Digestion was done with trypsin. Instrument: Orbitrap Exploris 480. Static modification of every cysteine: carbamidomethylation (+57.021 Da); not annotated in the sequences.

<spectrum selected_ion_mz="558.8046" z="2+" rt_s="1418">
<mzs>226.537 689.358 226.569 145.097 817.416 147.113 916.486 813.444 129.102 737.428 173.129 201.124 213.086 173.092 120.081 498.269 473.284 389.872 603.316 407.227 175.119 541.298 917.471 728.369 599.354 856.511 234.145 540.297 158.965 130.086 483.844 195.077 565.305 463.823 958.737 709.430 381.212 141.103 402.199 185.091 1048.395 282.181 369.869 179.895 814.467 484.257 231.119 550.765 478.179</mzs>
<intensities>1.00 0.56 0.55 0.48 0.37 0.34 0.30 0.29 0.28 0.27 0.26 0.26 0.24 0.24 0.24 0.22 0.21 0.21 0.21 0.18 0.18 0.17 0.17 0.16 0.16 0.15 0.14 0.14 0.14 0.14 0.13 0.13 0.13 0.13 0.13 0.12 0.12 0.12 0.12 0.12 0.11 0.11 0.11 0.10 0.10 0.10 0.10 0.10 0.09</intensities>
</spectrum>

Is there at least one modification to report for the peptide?
No modification to report.

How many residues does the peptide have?
It has 10 residues.

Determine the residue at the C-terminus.
R (arginine).

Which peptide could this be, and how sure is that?
1. VTVQTDGQIR, 0.99

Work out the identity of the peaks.
173.129 [a2]; 175.119 [y1]; 201.124 [b2]; 282.181 [b3-18]; 473.284 [y4]; 689.358 [y6]; 817.416 [y7]; 916.486 [y8]

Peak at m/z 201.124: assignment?
m/z 201.124 is due to b2, that is, the first 2 residues (VT), charge 1+.

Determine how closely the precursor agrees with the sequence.
Against the calculated m/z of 558.8040, the error is +1.0 ppm.